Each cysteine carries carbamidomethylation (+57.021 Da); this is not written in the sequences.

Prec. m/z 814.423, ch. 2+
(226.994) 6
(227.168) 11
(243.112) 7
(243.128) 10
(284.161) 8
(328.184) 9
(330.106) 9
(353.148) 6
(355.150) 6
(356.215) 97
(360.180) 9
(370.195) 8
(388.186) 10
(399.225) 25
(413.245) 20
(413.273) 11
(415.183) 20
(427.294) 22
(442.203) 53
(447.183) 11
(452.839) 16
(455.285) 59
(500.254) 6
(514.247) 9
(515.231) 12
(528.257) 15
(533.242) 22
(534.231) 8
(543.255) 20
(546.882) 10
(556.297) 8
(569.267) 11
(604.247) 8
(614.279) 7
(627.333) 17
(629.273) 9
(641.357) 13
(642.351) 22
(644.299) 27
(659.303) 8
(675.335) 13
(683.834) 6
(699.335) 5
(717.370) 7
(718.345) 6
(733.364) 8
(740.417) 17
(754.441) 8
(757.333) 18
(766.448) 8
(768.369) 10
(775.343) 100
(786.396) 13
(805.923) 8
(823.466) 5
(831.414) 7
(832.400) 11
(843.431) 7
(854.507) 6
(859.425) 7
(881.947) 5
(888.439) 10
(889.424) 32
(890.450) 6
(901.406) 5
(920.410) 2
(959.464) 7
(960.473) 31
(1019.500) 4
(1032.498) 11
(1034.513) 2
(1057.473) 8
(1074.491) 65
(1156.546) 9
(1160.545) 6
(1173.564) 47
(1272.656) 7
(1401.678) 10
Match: IIEVVDAIMTTAQSH 0.99
Modifications: none
Monoisotopic mass: 1626.8287 Da
Share of listed intensity explained: 52%
Cleavages seen: 11 of 14
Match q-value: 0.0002
Protein: ATP-dependent 6-phosphofructokinase, platelet type (PFKP, Q01813)
Precursor neutral mass: 1626.831 Da
Specificity: one end was not made by the enzyme
Annotation: y(2) 243.112, b(3) 356.215, int TAQS 388.186, int VDAI 399.225, a(4) 427.294, y(4) 442.203, b(4) 455.285, y(5) 543.255, y(6) 644.299, b(7) 740.417, y(7)-H2O 757.333, y(7) 775.343, precursor-NH3^2 805.923, y(8) 888.439, y(9) 959.464, y(10)-NH3 1057.473, y(10) 1074.491, y(11)-NH3 1156.546, y(11) 1173.564, y(13) 1401.678

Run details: Species: Homo sapiens. Protein cleavage by trypsin. Spectra were acquired on timsTOF Pro. Multiply charged fragments may be listed at their singly charged m/z, since the data were charge-deconvoluted.